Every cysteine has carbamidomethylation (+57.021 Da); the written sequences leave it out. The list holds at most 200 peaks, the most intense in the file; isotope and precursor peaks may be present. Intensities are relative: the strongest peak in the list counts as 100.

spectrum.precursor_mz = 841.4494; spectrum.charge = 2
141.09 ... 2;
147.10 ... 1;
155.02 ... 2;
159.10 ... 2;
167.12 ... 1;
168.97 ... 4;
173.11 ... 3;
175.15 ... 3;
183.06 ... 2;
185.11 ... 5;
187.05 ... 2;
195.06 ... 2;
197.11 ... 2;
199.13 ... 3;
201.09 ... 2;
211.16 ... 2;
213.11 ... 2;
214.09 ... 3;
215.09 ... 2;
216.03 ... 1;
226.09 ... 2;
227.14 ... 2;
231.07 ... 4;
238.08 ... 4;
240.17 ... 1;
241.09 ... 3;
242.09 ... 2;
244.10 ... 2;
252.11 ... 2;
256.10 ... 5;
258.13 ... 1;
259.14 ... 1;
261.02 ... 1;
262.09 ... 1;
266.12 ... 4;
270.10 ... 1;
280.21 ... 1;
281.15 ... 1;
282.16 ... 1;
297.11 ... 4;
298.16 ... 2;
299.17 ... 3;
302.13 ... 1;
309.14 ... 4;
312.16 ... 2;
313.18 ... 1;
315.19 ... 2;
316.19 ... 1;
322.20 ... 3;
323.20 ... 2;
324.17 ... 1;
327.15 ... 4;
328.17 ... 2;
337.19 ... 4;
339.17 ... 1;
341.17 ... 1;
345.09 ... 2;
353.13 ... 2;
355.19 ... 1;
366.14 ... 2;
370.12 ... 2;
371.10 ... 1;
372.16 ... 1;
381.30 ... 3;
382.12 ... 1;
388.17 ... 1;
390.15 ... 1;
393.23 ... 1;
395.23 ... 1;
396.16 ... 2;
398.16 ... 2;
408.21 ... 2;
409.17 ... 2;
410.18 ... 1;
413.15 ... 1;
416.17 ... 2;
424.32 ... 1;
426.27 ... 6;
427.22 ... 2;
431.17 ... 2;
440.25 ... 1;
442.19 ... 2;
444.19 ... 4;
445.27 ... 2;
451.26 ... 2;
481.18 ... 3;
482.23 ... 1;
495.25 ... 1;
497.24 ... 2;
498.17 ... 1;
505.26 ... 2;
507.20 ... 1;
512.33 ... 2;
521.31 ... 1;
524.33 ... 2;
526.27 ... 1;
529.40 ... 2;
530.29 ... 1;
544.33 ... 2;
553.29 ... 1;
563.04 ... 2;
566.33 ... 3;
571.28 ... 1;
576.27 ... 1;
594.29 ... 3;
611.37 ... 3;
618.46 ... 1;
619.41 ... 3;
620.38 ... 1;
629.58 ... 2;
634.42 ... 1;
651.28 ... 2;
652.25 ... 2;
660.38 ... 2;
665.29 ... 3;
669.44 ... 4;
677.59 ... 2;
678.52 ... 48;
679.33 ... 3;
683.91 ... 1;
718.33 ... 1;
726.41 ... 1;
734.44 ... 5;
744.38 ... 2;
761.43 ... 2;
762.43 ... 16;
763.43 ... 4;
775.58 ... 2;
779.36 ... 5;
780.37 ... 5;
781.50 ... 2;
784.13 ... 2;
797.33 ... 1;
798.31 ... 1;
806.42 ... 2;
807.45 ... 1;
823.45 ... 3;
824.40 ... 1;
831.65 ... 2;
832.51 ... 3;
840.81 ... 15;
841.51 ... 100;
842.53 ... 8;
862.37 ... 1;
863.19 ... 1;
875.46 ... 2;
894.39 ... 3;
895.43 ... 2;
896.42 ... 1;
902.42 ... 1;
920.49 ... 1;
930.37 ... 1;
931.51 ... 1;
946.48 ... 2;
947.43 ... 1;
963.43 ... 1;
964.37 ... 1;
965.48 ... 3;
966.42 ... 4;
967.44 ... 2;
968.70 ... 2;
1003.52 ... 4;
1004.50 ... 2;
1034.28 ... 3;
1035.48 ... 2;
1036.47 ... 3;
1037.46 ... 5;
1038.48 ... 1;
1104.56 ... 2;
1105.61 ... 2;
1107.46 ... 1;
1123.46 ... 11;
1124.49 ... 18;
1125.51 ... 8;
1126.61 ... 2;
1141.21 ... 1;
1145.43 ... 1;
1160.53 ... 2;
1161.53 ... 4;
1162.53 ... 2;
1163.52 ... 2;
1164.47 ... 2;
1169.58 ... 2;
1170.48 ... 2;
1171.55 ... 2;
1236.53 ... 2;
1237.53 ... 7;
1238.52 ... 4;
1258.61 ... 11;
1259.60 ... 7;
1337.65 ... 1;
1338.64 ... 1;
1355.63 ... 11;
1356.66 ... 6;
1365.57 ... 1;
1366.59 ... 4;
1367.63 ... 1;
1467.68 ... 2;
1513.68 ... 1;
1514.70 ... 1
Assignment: APSAPPGTGALPPAAPSGR(+10) (confidence 99%)
Molecular formula: C67[13C]6H118N18[15N]4O23
Theoretical neutral mass: 1680.8823 Da
Protein match: Probable E3 ubiquitin-protein ligase IRF2BPL (IRF2BPL, Q9H1B7)
Position in protein: 517-535
Taxon: Homo sapiens
Observed mass: 1680.884 Da
Residues the ladder does not order: A1-P2, P13-A14, P16-G18
Marked peaks: a2 at 141.09, y1-H2O at 167.12, b2 at 168.97, y1 at 185.11, b3-H2O at 238.08, b3 at 256.10, a4 at 299.17, b4-H2O at 309.14, y3-NH3 at 312.16, b4 at 327.15, a5 at 396.16, y4-H2O at 408.21, y4-NH3 at 409.17, y4 at 426.27, y4 13C at 427.22, y5 at 497.24, b6 at 521.31, a8 at 651.28, y7 at 665.29, y15-H2O^2+ at 669.44, y15^2+ at 678.52, b9-H2O at 718.33, y8-H2O at 744.38, y8 at 762.43, y8 13C at 763.43, a10 at 779.36, y9 at 875.46, b11-H2O at 902.42, b11 at 920.49, y10 at 946.48, y10 13C at 947.43, y11 at 1003.52, y11 13C at 1004.50, y12 at 1104.56, y13 at 1161.53, y13 13C at 1162.53, y14 at 1258.61, y14 13C at 1259.60, y15-H2O at 1337.65, y15 at 1355.63, y15 13C at 1356.66

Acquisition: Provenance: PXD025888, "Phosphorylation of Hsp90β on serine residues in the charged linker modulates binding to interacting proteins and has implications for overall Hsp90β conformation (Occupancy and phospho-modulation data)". The sample originates from Homo sapiens. Acquisition instrument: Orbitrap Fusion. The fragment scans are low resolution (about ±0.5 m/z).